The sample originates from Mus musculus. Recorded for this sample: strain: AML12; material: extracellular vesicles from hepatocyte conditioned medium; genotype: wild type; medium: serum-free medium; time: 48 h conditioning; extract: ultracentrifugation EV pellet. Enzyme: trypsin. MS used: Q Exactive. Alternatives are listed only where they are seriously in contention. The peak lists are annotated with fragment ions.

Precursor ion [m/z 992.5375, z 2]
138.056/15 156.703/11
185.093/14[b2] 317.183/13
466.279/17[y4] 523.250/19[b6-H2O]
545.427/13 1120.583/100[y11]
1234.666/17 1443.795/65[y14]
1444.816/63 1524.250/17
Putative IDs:
1) SPSPTAPILPSGPSTQPPPR (about even)
Observed mass: 1983.060 Da